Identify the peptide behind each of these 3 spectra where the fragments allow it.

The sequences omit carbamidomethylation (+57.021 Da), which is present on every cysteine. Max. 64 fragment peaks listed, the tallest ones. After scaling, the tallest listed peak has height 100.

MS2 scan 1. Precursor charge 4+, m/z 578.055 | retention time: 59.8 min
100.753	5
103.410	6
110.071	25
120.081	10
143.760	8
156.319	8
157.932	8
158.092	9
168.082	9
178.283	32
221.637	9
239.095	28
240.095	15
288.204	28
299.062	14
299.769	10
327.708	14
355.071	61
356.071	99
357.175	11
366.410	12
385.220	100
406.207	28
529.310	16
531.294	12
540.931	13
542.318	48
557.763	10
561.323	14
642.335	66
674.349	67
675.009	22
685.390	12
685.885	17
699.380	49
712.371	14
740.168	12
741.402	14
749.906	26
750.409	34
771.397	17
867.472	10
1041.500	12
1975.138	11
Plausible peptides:
  RLDLRDPAALFETHGAEEIR, probability 0.90
Mods: none
Cleavages seen: 9 of 19
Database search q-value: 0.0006
Taxon: Homo sapiens
Assignments:
- 110.071: imm(H)
- 120.081: imm(F)
- 158.092: y1-NH3+
- 288.204: y2+
- 327.708: b5++
- 385.220: b3+
- 406.207: y7++
- 561.323: b10++
- 642.335: y17+++
- 674.349: y6+
- 699.380: b12++
- 712.371: b19+++
- 749.906: b13++
- 750.409: b13++ isotope
- 1041.500: y9+

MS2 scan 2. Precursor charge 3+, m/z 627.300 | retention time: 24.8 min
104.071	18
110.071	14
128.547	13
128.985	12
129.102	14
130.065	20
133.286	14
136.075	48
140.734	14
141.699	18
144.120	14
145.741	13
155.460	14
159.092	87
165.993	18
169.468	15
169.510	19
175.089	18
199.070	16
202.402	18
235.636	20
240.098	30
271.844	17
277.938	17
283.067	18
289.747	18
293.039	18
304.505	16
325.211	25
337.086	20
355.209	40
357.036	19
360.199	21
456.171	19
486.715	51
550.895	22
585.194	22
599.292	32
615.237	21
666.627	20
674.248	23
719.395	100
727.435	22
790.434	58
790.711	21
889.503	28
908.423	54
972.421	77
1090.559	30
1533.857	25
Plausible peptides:
  QQTDM[Oxidation]AVNWAGGLHHAK, probability 0.90
Mods: oxidation on M5
Cleavages seen: 4 of 16
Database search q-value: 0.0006
Taxon: Homo sapiens
Assignments:
- 110.071: imm(H)
- 129.102: y1-H2O+
- 159.092: imm(W)
- 240.098: b2-NH3+
- 355.209: y3+
- 360.199: y7++
- 456.171: b4-NH3+
- 674.248: b6-NH3+
- 719.395: y7+
- 790.434: y8+
- 1090.559: y10+

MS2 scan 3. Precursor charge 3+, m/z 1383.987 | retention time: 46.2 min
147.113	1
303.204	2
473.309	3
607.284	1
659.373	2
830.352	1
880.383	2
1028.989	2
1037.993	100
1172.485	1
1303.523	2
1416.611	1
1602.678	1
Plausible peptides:
  AALMFANAEEEFFYEKAILKFNYSVQEESDTCLGGK, probability 0.60
Assignments:
- 147.113: y1+
- 1028.989: y18-H2O++
- 1037.993: y18++

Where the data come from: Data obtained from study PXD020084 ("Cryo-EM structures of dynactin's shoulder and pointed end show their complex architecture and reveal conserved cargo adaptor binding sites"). The material is from Homo sapiens. Structural study of the dynactin complex combining cryo-EM with crosslinking mass spectrometry to build models of the shoulder and pointed end. Purified dynactin was crosslinked with BS3, digested, and crosslinked peptides were enriched by strong cation exchange and size exclusion chromatography fractionation before LC-MS/MS; crosslinks support subunit assignment. Peptides were generated by digestion with trypsin. Acquisition instrument: Orbitrap Fusion Lumos.